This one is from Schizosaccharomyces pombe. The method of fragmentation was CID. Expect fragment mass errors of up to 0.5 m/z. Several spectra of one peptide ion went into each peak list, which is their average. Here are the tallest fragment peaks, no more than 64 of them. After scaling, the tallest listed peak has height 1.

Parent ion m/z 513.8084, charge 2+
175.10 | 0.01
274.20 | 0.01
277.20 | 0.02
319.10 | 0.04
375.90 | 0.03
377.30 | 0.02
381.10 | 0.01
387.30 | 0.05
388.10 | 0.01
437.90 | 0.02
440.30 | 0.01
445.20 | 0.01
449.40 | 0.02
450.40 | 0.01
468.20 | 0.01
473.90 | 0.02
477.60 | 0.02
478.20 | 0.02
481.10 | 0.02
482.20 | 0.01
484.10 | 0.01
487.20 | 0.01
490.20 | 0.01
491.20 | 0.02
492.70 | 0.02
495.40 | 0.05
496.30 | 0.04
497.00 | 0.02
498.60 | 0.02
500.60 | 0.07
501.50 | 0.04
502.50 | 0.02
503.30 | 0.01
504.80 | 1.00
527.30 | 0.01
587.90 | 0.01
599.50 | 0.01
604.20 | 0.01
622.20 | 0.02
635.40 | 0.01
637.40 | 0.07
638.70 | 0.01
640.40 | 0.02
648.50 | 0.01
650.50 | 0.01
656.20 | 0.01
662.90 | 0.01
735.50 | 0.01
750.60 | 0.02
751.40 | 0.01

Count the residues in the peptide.
Residues: 8.

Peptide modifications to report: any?
Modifications to report: none.

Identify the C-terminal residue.
Arginine, i.e. R.

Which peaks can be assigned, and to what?
387.30 y3; 637.40 y5; 375.90 y6++; 377.30 b6++; 504.80 precursor-H2O++; 388.10 y3 13C

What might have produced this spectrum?
#1 EFIHIIVR | confident, 99%